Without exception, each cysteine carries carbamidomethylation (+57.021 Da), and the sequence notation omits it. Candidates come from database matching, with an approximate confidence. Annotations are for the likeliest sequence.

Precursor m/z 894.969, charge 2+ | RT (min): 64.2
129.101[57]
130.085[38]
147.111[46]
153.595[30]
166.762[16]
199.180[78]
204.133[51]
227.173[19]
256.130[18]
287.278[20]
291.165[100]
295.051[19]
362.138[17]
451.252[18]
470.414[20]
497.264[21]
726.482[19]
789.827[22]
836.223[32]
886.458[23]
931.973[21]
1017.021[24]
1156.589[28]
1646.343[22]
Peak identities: 147.111: y1 +K, 204.133: y2 +G, 291.165: y3 +S, 227.173: b2 +LL, 1156.589: b10, 129.101: y1-H2O, 130.085: y1-NH3, 199.180: a2, 886.458: p-NH3++
Putative peptide: LLSDEDDRIVQTISGK (0.90)
Mods: none; Molecular formula: C75H129N21O29; Monoisotopic mass: 1787.9265 Da; Explained intensity: 58%; Cleavages seen: 5 of 15; Source protein: Protein SirB1 N-terminal domain-containing protein (NITMOv2_0469, A0A0K2G7K7); Protein's organism: Nitrospira moscoviensis; Observed mass: 1787.923 Da; Order not fixed by the main ion series: S3-V10, Q11-I13

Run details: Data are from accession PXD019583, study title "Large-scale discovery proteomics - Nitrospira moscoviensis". Species sampled: Nitrospira moscoviensis. Sample details: run type: fraction series; strain: M-1; genome: NZ_CP011801.1; material: cells; medium: NOB mineral salts medium with nitrite; setting: membrane bioreactor, steady state; extract: soluble protein fraction, high pH reversed-phase fractionated; fraction: high pH fraction 4. The sample was digested using trypsin. Instrument = Q Exactive.